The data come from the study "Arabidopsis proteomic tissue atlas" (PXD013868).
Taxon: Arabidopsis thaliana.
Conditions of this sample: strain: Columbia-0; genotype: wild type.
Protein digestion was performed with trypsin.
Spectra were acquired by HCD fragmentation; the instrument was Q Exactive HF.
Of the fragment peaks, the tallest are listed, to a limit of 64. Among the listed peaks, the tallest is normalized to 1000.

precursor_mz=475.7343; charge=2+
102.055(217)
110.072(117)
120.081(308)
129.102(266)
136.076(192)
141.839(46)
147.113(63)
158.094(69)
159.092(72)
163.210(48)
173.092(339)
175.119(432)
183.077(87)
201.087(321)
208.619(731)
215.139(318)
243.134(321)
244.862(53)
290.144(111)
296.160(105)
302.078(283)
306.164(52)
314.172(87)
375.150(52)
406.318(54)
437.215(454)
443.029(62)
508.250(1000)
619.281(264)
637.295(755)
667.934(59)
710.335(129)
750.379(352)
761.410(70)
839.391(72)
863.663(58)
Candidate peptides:
1. EALEAFDR: 99%
PTMs: none | Chemical formula: C41H63N11O15 | Backbone bonds with an ion: 6 of 7 | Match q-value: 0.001 | Measured neutral mass: 949.454 Da
Peak labels:
* 508.250 = y(4)
* 637.295 = y(5)
* 437.215 = y(3)
* 175.119 = y(1)
* 750.379 = y(6)
* 173.092 = a(2)
* 201.087 = b(2)
* 243.134 = internal LE
* 215.139 = internal LE-CO
* 120.081 = imm F
* 619.281 = y(5)-H2O
* 102.055 = a(1)
* 290.144 = y(2)
* 296.160 = b(3)-H2O
* 314.172 = b(3)
* 183.077 = b(2)-H2O
* 158.094 = y(1)-NH3